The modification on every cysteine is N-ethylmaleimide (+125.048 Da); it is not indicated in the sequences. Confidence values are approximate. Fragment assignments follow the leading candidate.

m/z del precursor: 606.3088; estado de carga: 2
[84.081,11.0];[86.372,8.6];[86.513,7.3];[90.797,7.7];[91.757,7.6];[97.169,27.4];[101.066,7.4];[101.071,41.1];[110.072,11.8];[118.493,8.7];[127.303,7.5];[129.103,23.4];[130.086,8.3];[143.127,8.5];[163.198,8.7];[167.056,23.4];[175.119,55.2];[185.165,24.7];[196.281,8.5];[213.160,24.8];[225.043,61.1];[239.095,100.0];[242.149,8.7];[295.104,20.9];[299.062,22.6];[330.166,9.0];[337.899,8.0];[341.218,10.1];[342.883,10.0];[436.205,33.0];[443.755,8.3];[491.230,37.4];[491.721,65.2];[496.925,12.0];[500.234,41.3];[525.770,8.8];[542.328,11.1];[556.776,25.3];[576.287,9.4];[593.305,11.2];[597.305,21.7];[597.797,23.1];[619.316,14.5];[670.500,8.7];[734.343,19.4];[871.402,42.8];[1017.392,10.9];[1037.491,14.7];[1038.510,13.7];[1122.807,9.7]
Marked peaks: 84.08: imm K-NH3; 101.07: imm Q; 110.07: imm H; 175.12: y1; 185.17: a2; 213.16: b2; 242.15: LQ internal; 341.22: b3; 436.21: y7^2; 491.23: y8-H2O^2; 491.72: y8-NH3^2; 500.23: y8^2; 556.78: y9^2; 593.31: b5; 597.31: prec-H2O^2; 597.80: prec-NH3^2; 619.32: y5; 734.34: y6; 871.40: y7
Proposed sequence: VLQHDNSKDR (firm, 99%)
Modifications: none | Elemental formula: C49H82N18O18 | Intensity explained: 51% | Bonds covered: 6 of 9 | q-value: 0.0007 | Observed mass: 1210.603 Da

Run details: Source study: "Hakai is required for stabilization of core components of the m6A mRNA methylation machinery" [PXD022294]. This one is from Drosophila melanogaster. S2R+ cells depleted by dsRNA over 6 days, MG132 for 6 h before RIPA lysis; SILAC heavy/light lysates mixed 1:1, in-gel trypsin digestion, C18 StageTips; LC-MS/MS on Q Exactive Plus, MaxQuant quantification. Sample details: strain: S2R+; material: cells; genotype: control knockdown (lacZ dsRNA). Peptides were produced with trypsin as the protease. Instrument used: Q Exactive Plus. Fragmentation used: HCD.